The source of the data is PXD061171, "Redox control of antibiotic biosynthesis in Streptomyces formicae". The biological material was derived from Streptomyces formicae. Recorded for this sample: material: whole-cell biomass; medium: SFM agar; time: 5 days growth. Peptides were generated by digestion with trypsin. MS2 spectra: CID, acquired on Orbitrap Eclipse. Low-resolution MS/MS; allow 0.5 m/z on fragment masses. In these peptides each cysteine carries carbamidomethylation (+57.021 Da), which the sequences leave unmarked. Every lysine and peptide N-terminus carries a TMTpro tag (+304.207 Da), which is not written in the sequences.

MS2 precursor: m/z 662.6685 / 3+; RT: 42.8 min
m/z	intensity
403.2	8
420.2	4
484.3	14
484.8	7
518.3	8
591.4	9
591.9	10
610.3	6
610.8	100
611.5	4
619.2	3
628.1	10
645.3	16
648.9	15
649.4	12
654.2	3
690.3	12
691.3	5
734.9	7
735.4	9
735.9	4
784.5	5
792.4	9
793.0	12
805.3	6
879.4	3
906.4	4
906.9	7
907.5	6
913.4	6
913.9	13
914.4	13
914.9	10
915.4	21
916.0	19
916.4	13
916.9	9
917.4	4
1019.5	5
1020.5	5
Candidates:
* DKDVDDGDDVER (prob. 0.99)
Mods: only the fixed ones; Monoisotopic mass: 1984.9835 Da; Precursor mass error: +0.1 ppm; Explained intensity: 24%; Cleavages seen: 7 of 11; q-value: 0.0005; Protein's organism: Streptomyces formicae; Measured neutral mass: 1984.984 Da; Order not fixed by the main ion series: K2-D3, V4-D5, G7-D8, V10-E11
What each peak is: 403.2 is y3 or y7++ | 420.2 is b1 | 484.3 is b3++ | 518.3 is y4 | 591.4 is b5++ | 648.9 is b6++ | 690.3 is y6 | 691.3 is y6 iso1 | 734.9 is b8++ | 792.4 is b9++ | 805.3 is y7 | 906.4 is b11++ | 1019.5 is y9